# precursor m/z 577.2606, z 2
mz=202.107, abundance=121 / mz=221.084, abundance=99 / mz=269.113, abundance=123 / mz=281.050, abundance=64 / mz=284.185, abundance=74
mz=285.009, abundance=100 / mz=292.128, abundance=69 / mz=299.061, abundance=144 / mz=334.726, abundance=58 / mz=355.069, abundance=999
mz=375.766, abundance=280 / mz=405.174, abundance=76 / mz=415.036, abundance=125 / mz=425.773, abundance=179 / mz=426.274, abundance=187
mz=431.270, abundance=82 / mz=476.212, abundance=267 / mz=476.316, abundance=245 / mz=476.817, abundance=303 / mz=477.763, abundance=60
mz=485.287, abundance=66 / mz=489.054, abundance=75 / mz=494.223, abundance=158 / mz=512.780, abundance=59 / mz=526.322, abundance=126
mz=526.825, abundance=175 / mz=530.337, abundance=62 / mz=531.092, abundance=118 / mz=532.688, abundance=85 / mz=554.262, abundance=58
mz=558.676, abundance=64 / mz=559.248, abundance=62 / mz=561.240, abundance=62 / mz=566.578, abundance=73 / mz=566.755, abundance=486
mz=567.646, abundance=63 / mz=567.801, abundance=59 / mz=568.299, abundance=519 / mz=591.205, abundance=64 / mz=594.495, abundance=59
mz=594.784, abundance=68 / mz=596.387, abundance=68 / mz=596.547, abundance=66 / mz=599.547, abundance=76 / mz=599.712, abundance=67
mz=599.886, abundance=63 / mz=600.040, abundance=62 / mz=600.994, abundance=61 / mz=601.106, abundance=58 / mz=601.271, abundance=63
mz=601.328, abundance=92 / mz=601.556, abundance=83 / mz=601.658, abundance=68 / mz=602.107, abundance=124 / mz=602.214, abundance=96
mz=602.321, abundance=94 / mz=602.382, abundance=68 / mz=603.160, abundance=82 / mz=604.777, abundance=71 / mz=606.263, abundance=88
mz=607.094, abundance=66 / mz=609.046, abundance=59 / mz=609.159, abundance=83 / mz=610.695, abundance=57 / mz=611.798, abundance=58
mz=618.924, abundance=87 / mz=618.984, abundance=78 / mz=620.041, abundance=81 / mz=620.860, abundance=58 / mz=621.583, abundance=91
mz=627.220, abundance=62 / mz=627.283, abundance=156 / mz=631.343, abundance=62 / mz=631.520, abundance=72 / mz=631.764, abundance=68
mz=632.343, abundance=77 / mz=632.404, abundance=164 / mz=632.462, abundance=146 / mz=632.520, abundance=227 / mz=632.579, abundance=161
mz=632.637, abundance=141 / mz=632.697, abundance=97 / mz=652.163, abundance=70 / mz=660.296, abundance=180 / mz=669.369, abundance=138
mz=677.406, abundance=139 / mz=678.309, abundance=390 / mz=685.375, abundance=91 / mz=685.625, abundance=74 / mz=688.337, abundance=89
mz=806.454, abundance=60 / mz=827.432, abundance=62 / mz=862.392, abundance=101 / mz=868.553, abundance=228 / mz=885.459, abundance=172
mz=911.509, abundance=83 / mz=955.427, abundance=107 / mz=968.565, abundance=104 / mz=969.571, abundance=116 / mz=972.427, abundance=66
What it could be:
- YQPSPSPQSY - 90%
Modified residues: none
Calculated mass: 1152.5088 Da
Mass error: -1.8 ppm
Explained intensity: 11%
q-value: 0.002
Protein: Transcription elongation factor SPT5 (SUPT5H, O00267)
Position in protein: 902-911
Organism: Homo sapiens
Stretches of unproven order: Y1-Q2, P3-S4, P5-S6, P7-Q8, S9-Y10
Annotation: y6 (678.309), b4 (476.212), b6 (660.296), y4 (494.223), y2 (269.113), y8 (862.392), b2 (292.128)
Likely also present: EAFEFVKQR, 2+, precursor 577.30. Ions: y3 (431.270), y4 (530.337), y5 (677.406), y6 (806.454)

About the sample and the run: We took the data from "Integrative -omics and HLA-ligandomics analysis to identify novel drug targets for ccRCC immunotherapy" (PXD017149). organism=Homo sapiens. There was no protease digestion in this experiment. How were the spectra acquired? On LTQ Orbitrap, using CID.